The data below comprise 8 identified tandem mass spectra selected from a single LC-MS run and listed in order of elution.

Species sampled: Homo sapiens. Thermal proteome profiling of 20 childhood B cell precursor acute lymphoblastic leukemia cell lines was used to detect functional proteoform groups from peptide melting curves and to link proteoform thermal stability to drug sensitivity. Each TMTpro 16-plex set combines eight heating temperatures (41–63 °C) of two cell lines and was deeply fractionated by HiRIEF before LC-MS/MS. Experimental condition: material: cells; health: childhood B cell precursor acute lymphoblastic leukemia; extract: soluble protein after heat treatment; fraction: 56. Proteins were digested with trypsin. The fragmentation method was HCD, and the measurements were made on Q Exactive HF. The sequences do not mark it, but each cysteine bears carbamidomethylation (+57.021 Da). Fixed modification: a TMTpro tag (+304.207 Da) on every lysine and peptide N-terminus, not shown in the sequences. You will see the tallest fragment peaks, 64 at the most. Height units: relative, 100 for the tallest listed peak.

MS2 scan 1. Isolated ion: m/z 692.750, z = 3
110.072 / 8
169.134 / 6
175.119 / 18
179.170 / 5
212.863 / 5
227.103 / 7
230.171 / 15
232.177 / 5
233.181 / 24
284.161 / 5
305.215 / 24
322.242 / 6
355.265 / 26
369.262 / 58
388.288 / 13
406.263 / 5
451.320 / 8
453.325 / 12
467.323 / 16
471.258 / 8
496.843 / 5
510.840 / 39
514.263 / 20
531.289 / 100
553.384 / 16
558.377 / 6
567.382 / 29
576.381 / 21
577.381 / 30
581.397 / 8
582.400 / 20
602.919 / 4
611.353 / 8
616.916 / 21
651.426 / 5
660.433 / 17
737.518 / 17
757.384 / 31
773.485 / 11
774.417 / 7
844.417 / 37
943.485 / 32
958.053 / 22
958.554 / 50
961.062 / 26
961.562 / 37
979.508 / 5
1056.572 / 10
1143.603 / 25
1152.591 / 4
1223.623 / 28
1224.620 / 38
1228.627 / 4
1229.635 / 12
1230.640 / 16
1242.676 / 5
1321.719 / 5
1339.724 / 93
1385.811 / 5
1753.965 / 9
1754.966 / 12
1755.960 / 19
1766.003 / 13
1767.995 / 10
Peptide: KPVSIVSPEPGTTR 99%
Backbone bonds with an ion: 9 of 13
From protein: 5-taurinomethyluridine-[tRNA] synthase subunit GTPB3, mitochondrial (GTPBP3, Q969Y2)
Observed mass: 2075.228 Da
Residues whose order the peaks leave open: P8-E9, P10-T13
Annotated peaks: y1 175.119, int PE 227.103, int PVS 284.161, intact tag 305.215, b1++ 369.262, b3++ 467.323, b4++ 510.840, y5-NH3 514.263, y5 531.289, b5-H2O++ 558.377, b5++ 567.382, b6++ 616.916, b7-H2O++ 651.426, b7++ 660.433, b1 737.518, y7 757.384, b9++ 773.485, y8 844.417, y9 943.485, y10 1056.572, y11 1143.603, y12 1242.676, y13-H2O 1321.719, y13 1339.724

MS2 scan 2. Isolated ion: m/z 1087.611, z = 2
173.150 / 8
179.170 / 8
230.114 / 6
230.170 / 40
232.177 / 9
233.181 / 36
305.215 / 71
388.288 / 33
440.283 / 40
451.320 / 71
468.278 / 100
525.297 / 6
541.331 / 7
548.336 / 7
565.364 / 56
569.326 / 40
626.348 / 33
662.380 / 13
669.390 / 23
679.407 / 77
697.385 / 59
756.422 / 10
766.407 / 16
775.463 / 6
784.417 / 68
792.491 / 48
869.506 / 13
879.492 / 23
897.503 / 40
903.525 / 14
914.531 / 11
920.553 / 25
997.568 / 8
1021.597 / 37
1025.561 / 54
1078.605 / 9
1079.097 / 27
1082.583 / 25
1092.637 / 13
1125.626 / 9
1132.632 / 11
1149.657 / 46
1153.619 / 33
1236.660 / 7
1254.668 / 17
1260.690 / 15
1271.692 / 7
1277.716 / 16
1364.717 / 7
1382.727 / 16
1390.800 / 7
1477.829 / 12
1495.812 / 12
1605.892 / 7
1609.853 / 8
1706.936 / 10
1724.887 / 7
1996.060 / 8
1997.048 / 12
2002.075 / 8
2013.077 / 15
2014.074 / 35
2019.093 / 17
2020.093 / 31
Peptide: YTGASLQGATQLNNK 99%
Backbone bonds with an ion: 14 of 14
From protein: Histone deacetylase 3 (HDAC3, O15379)
Observed mass: 2173.207 Da
Residues whose order the peaks leave open: none
Annotated peaks: int TQ 230.114, intact tag 305.215, a1 440.283, y1 451.320, b1 468.278, a2 541.331, y2-NH3 548.336, y2 565.364, b2 569.326, b3 626.348, y3-NH3 662.380, a4 669.390, y3 679.407, b4 697.385, a5 756.422, b5-H2O 766.407, y4-NH3 775.463, b5 784.417, y4 792.491, a6 869.506, b6-H2O 879.492, b6 897.503, y5-NH3 903.525, y5 920.553, a7 997.568, y6 1021.597, b7 1025.561, precursor-H2O++ 1078.605, precursor-NH3++ 1079.097, b8 1082.583, y7 1092.637, a9 1125.626, y8-NH3 1132.632, y8 1149.657, b9 1153.619, b10-H2O 1236.660, b10 1254.668, y9-NH3 1260.690, y9 1277.716, b11-H2O 1364.717, b11 1382.727, y10 1390.800, y11 1477.829, b12 1495.812, y13 1605.892, b13 1609.853, y14 1706.936

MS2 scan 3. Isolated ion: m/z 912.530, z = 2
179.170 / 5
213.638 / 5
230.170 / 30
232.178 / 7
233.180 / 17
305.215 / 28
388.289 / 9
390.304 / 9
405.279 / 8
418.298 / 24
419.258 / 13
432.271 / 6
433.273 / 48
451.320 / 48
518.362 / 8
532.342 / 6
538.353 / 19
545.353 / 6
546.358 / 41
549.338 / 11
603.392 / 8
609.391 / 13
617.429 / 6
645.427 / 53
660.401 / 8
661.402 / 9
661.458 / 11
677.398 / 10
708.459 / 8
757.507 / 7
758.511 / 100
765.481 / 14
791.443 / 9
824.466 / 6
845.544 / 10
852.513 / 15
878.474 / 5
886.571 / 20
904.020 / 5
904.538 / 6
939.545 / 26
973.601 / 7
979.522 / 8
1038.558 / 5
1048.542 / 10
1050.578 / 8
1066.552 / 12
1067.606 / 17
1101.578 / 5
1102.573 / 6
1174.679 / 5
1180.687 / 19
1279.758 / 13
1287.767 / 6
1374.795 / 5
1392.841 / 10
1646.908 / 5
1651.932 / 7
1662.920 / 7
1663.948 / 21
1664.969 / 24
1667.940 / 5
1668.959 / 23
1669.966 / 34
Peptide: LMQNSTSPPLK 99%
Backbone bonds with an ion: 9 of 10
From protein: Phospholipid-transporting ATPase IA (ATP8A1, Q9Y2Q0)
Observed mass: 1823.045 Da
Residues whose order the peaks leave open: P9-L10
Annotated peaks: intact tag 305.215, a1 390.304, b1 418.298, y1 451.320, b2 549.338, y3 661.458, b3 677.398, y4 758.511, b4 791.443, y5 845.544, b5 878.474, precursor-NH3++ 904.020, b6 979.522, a7 1038.558, b7-H2O 1048.542, b7 1066.552

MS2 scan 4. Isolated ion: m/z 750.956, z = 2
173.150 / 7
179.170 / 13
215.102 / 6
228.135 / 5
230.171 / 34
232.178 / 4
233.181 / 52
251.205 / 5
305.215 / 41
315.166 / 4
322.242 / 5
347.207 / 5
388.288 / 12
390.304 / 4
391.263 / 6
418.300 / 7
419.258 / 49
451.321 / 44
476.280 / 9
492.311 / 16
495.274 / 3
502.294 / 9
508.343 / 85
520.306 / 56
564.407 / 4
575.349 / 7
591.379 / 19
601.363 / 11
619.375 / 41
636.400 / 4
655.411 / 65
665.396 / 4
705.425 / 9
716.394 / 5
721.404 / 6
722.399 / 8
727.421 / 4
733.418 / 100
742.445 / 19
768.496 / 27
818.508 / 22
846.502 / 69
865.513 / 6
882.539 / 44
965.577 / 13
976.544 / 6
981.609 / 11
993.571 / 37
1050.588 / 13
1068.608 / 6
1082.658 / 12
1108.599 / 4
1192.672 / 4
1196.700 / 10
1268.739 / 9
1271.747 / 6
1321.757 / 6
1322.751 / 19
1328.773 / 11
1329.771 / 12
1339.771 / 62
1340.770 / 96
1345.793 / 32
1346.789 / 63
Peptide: NTVNLFGK 99%
Backbone bonds with an ion: 7 of 7
From protein: Nuclear factor NF-kappa-B p105 subunit (NFKB1, P19838)
Observed mass: 1499.897 Da
Residues whose order the peaks leave open: none
Annotated peaks: int NL 228.135, intact tag 305.215, int TVN 315.166, a1 391.263, b1 419.258, y1 451.321, a2 492.311, b2-H2O 502.294, y2 508.343, b2 520.306, a3 591.379, b3-H2O 601.363, b3 619.375, y3 655.411, a4 705.425, b4-NH3 716.394, b4 733.418, precursor-NH3++ 742.445, y4 768.496, a5 818.508, b5 846.502, y5-NH3 865.513, y5 882.539, a6 965.577, b6-NH3 976.544, y6 981.609, b6 993.571, b7 1050.588, y7 1082.658

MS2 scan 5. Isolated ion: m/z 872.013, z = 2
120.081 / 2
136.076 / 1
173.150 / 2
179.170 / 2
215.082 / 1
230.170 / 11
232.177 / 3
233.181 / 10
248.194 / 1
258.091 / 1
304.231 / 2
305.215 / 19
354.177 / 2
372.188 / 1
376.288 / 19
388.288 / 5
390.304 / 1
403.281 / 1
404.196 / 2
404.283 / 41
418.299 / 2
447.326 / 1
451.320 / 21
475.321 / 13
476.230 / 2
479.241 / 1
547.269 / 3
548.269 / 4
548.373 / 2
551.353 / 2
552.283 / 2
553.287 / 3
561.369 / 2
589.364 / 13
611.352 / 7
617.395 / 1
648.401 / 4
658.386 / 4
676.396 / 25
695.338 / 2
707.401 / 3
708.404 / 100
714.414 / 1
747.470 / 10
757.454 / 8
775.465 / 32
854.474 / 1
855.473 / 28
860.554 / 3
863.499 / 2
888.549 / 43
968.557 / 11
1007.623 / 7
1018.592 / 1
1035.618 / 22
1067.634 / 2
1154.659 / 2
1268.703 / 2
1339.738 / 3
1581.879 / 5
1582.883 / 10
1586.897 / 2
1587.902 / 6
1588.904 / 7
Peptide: VANSVLFPCK 99%
Backbone bonds with an ion: 9 of 9
From protein: E3 ubiquitin-protein ligase SIAH1 (SIAH1, Q8IUQ4)
Observed mass: 1742.011 Da
Residues whose order the peaks leave open: none
Annotated peaks: Imm-F 120.081, int PC 258.091, intact tag 305.215, int ANSV 372.188, a1 376.288, b1 404.283, a2 447.326, y1 451.320, b2 475.321, a3 561.369, b3 589.364, y2 611.352, a4 648.401, b4-H2O 658.386, b4 676.396, y3 708.404, a5 747.470, b5-H2O 757.454, b5 775.465, y4 855.473, a6 860.554, precursor-NH3++ 863.499, b6 888.549, y5 968.557, a7 1007.623, b7-NH3 1018.592, b7 1035.618, y6 1067.634, y7 1154.659, y8 1268.703, y9 1339.738

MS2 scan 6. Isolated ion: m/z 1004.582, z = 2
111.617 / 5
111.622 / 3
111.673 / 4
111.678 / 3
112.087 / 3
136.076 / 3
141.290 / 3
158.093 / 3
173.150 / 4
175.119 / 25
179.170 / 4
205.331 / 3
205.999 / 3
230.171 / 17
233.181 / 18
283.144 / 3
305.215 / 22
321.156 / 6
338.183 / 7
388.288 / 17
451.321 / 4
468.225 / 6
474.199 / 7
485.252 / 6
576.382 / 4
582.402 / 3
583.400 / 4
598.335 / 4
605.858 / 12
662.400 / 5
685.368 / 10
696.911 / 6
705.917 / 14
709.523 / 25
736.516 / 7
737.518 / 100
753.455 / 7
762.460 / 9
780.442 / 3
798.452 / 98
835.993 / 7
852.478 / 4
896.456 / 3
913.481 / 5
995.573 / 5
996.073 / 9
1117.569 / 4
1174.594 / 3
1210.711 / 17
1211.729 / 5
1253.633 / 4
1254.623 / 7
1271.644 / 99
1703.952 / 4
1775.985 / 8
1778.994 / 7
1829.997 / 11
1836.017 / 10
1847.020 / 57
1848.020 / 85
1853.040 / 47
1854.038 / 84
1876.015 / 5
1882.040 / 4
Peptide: KPGGFDISLFYR 99%
Backbone bonds with an ion: 10 of 11
From protein: X-ray repair cross-complementing protein 6 (XRCC6, P12956)
Observed mass: 2007.149 Da
Residues whose order the peaks leave open: G4-F5
Annotated peaks: Imm-R-NH3 112.087, Imm-Y 136.076, y1-NH3 158.093, y1 175.119, intact tag 305.215, y2-NH3 321.156, y2 338.183, y3-NH3 468.225, int PGGFD 474.199, y3 485.252, y4 598.335, b6++ 605.858, b7++ 662.400, y5 685.368, b8-H2O++ 696.911, b8++ 705.917, a1 709.523, b1 737.518, b9-H2O++ 753.455, b9++ 762.460, y6-H2O 780.442, y6 798.452, b10++ 835.993, y7-NH3 896.456, y7 913.481, precursor-H2O++ 995.573, precursor-NH3++ 996.073, y9 1117.569, y10 1174.594, b6 1210.711, y11-H2O 1253.633, y11-NH3 1254.623, y11 1271.644

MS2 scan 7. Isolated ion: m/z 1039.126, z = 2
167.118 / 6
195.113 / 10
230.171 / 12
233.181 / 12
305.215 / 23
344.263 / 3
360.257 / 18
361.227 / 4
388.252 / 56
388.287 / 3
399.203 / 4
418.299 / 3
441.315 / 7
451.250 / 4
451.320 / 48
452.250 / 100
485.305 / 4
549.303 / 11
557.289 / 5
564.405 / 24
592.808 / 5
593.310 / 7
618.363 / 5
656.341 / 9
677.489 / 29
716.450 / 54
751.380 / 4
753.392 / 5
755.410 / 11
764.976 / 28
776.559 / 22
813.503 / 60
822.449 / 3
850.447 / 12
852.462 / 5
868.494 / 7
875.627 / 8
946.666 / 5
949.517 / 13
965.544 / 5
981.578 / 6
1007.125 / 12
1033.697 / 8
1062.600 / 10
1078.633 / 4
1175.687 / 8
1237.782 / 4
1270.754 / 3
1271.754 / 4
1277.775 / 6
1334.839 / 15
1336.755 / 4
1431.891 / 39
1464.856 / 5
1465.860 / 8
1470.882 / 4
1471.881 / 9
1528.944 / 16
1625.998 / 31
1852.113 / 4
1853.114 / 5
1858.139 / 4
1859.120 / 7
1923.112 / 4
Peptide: M(ox)PPPPGFSAVVLLK 99%
Backbone bonds with an ion: 12 of 13
From protein: E3 ubiquitin-protein ligase ZNF598 (ZNF598, Q86UK7)
Observed mass: 2076.237 Da
Residues whose order the peaks leave open: G6-F7
Annotated peaks: int PP-CO 167.118, int PP 195.113, intact tag 305.215, int PPGF 399.203, y1 451.320, b1 452.250, b2-CH4SO 485.305, b2 549.303, y2 564.405, int PPPPGF 593.310, a3 618.363, y3 677.489, y11++ 716.450, y12++ 764.976, y4 776.559, y13++ 813.503, b5-H2O 822.449, y5 875.627, y6 946.666, precursor-CH4SO++ 1007.125, y7 1033.697, y9 1237.782, y10 1334.839, b11-CH4SO 1336.755, y11 1431.891, y12 1528.944, y13 1625.998

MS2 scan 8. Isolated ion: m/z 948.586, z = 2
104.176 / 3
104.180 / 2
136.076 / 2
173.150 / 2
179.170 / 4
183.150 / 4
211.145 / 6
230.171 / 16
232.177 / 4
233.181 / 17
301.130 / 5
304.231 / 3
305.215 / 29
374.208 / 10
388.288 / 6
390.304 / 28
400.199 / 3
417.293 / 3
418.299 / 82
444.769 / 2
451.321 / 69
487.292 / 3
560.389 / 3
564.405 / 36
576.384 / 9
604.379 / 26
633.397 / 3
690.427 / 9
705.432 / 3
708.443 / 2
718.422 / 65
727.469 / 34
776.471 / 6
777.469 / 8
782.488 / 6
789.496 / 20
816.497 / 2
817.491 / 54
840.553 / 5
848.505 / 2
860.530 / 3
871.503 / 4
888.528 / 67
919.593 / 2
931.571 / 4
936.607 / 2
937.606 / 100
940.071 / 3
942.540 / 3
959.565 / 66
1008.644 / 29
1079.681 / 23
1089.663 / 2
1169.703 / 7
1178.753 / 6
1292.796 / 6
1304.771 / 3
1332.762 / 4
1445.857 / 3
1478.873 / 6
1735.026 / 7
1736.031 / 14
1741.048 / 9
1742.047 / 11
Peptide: LWNVAAPLYLK 99%
Backbone bonds with an ion: 10 of 10
From protein: Integrator complex subunit 4 (INTS4, Q96HW7)
Observed mass: 1895.157 Da
Residues whose order the peaks leave open: none
Annotated peaks: Imm-Y 136.076, int PL-CO 183.150, int PL 211.145, int WN 301.130, intact tag 305.215, int PLY 374.208, a1 390.304, int WNV 400.199, b1 418.299, y1 451.321, int PLYL 487.292, y2 564.405, a2 576.384, b2 604.379, a3 690.427, b3 718.422, y3 727.469, a4 789.496, b4 817.491, y4 840.553, a5 860.530, b5-NH3 871.503, b5 888.528, a6 931.571, y5 937.606, precursor-NH3++ 940.071, b6-NH3 942.540, b6 959.565, y6 1008.644, y7 1079.681, b8 1169.703, y8 1178.753, y9 1292.796, a9 1304.771, b9 1332.762, b10 1445.857, y10 1478.873